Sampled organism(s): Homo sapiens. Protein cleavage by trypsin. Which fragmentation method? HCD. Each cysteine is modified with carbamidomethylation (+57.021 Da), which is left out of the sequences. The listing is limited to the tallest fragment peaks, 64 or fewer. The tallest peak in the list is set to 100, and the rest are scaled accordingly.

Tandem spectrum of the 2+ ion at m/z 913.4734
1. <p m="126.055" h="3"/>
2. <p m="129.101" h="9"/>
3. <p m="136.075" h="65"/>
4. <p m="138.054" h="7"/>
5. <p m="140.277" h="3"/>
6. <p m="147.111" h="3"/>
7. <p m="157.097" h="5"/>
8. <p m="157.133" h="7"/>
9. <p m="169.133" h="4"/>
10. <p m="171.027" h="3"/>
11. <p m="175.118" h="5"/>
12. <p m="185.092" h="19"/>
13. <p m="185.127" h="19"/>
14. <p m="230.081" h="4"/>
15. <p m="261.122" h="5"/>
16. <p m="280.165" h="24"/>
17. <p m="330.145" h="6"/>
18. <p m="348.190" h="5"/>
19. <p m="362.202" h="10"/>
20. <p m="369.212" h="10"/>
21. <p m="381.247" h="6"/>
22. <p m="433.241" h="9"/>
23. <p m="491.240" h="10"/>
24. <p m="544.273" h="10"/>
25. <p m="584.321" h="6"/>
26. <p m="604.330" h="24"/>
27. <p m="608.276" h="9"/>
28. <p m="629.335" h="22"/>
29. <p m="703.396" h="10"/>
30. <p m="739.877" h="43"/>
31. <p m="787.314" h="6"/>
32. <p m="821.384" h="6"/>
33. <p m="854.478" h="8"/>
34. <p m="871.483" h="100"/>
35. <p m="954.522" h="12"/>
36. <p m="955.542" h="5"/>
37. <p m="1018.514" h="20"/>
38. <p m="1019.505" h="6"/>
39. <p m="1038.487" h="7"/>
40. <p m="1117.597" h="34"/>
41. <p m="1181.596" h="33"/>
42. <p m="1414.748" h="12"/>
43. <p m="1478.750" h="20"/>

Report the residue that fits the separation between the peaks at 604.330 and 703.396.
The difference is 99.066, which corresponds to valine (V), residue mass 99.068.

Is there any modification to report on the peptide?
Yes, specifically oxidation on M8.

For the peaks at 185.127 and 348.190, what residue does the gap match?
Observed 163.063, residue mass 163.063, matched to tyrosine (Y).

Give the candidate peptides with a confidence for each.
{"ALYPSIYM[+15.9949]PAVLEGTGK": "secure, 99%"}

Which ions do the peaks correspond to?
871.483	y9
136.075	Imm-Y
739.877	y14^2
1181.596	y11
604.330	y6
1478.750	y14
1018.514	y10
185.092	int PS
185.127	b2
1414.748	y14-64
954.522	y10-64
362.202	y4
703.396	y7
491.240	y5
129.101	y1-18
608.276	int PSIYM[+15.9949]
157.133	a2
381.247	int PAVL
348.190	b3
157.097	int PS-28
261.122	int YP
147.111	y1

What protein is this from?
Hyaluronidase-1 (HYAL1, Q12794), residues 241 to 257.